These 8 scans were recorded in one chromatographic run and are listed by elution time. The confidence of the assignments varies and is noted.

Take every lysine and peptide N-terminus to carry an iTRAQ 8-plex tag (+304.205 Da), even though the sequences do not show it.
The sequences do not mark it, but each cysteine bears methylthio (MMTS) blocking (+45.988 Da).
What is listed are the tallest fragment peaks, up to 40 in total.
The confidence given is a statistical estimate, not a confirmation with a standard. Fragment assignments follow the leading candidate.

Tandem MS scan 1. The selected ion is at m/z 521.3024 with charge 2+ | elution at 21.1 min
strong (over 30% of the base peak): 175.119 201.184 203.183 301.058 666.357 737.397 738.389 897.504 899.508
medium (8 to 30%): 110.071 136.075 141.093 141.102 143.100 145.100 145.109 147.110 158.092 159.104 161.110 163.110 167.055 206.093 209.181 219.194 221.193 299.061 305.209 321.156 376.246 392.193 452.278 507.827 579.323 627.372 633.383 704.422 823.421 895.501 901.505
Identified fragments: 175.12 y1, 579.32 y5, 666.36 y6, 376.25 b1, 633.38 b4, 704.42 b5, 158.09 y1-NH3, 321.16 y2-NH3, 392.19 y3-NH3, 136.08 Imm-Y, 305.21 intact tag
Best hit: ASGIAYR
Certainty: very likely
Formula: C39[13C]7H76N13[15N]O13

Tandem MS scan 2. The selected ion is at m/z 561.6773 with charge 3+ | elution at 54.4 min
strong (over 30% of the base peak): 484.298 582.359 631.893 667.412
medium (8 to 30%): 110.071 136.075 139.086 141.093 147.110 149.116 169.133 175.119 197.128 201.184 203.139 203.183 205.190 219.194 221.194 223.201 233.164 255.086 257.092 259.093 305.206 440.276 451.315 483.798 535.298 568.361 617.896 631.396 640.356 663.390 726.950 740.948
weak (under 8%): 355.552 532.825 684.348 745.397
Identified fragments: nothing assigned
Best hit: unidentified

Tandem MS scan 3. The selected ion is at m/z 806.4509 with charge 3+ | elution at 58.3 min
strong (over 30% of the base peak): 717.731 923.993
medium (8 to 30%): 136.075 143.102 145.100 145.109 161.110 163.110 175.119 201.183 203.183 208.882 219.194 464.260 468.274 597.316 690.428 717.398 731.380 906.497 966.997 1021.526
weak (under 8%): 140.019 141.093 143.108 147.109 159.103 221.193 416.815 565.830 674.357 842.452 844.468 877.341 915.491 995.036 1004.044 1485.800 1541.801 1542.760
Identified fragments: nothing assigned
Best hit: unidentified

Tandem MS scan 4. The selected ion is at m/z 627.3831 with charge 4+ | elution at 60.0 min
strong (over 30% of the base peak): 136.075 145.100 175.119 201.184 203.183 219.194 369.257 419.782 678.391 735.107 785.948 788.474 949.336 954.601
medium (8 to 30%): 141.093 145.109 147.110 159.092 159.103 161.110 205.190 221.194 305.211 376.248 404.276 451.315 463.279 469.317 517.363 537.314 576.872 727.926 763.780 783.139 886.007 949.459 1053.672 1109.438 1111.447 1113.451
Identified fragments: nothing assigned
Best hit: unknown

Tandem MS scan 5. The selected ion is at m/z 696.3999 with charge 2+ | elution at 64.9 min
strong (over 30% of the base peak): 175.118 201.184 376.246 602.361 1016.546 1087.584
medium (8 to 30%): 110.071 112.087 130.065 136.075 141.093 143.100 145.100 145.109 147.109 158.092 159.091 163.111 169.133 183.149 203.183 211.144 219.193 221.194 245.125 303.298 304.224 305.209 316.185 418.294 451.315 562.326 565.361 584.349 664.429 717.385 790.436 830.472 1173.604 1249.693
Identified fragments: 175.12 y1, 602.36 y6, 717.39 y7, 830.47 y8, 1016.55 y9, 376.25 b1, 562.33 b2, 790.44 b4, 158.09 y1-NH3, 245.13 y2-NH3, 584.35 y6-H2O, 112.09 Imm-R-NH3, 159.09 Imm-W, 305.21 intact tag
Best hit: AWLDGLGLSR
Certainty: very likely
Formula: C56[13C]7H102N17[15N]O17

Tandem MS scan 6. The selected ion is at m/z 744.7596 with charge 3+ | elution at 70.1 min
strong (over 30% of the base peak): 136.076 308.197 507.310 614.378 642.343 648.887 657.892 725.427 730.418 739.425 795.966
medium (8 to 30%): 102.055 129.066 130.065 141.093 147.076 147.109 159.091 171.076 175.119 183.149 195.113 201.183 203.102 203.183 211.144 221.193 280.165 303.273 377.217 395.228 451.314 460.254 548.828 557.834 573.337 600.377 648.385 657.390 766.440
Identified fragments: nothing assigned
Best hit: no confident match

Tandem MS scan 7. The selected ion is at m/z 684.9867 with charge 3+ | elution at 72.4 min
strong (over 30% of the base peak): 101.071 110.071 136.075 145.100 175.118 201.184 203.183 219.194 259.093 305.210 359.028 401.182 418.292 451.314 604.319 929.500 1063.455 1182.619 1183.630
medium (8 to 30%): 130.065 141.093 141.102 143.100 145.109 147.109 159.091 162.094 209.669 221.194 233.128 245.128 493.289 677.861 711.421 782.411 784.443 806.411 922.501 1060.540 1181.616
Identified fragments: nothing assigned
Best hit: none found

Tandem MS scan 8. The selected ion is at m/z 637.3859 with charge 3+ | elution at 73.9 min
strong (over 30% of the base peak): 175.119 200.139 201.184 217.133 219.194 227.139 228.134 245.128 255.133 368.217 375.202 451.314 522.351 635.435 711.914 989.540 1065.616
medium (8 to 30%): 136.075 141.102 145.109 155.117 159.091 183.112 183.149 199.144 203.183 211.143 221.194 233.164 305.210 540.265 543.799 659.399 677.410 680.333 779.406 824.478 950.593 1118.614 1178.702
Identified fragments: nothing assigned
Best hit: no confident match

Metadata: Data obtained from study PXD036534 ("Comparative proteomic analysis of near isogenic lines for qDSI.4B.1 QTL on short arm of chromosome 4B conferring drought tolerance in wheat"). The sample under study is from Triticum aestivum. Flag leaf protein extracted in SDS buffer, chloroform/methanol precipitated, trypsin digested, reduced/alkylated (TCEP/MMTS), iTRAQ 8-plex labelled and pooled; high-pH C18 fractionation into 12 fractions; nanoLC C18 on Q Exactive HF, data-dependent MS/MS. The sample: strain: near-isogenic line pair qDSI.4B.1-8; material: flag leaf; time: 7 days after anthesis; fraction: 8. The enzyme used for digestion was trypsin. Instrument | Q Exactive HF.